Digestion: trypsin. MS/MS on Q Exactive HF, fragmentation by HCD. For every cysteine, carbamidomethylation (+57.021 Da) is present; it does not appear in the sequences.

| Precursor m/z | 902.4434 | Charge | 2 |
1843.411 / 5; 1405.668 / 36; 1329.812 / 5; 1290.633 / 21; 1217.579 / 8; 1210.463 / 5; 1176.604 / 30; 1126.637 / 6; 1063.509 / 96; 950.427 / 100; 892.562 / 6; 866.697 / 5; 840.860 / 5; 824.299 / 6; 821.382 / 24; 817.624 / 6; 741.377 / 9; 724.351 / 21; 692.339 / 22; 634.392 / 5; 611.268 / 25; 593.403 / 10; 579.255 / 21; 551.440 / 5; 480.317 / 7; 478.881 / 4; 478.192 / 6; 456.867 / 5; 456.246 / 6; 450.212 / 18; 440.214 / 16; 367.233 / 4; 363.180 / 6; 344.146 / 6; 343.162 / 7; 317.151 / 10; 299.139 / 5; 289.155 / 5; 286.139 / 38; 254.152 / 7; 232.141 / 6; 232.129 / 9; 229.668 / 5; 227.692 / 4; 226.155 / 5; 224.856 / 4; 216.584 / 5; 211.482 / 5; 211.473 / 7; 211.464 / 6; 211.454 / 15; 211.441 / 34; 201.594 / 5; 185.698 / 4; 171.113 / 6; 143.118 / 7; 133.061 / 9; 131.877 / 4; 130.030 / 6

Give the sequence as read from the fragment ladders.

Precursor m/z = 902.4434, charge = 2+, neutral mass = 1802.872 Da.

For the y series, read from the C-terminus and start from water plus a proton (19.018):
y2 232.141: +213.123 = a gap that fits G + R, or N + V (order open)
y3 363.180: +131.039 = M
y4 450.212: +87.032 = S
y5 579.255: +129.043 = E
y6 692.339: +113.084 = L/I
y7 821.382: +129.043 = E
y8 950.427: +129.045 = E
y9 1063.509: +113.082 = L/I
y10 1176.604: +113.095 = L/I
y11 1290.633: +114.029 = N
y12 1405.668: +115.035 = D
From the last y ion up to MH+: 398.21 = a gap that this step does not resolve

b ladder, read from the N-terminal end, beginning with a proton (1.007):
b2 171.113: +170.106 = a gap that fits A + V, or G + L/I (order open)
b3 286.139: +115.026 = D
b(n) 741.377: +455.238 = a gap that this step does not resolve

The complement of y 1405.668 lies 113.08 from b 286.139: L/I

From these steps alone: <170.106>DLDNLLEELESM<213.123>. L stands for leucine or isoleucine, which have the same mass.

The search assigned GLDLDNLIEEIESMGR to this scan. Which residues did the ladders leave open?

170.106 = GL (calculated 170.106)
213.123 = GR (calculated 213.123)
Total: 1802.872 Da calculated, 1802.872 Da from the precursor.

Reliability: 0.99
Fragment matches:
mz,ion
232.14,y2
363.18,y3
450.21,y4
579.26,y5
692.34,y6
821.38,y7
950.43,y8
1063.51,y9
1176.60,y10
1290.63,y11
1405.67,y12
171.11,b2
286.14,b3
741.38,b7
611.27,b6-NH3
724.35,b7-NH3
143.12,a2
343.16,int. LDN
344.15,int. DLD
456.25,int. LDNL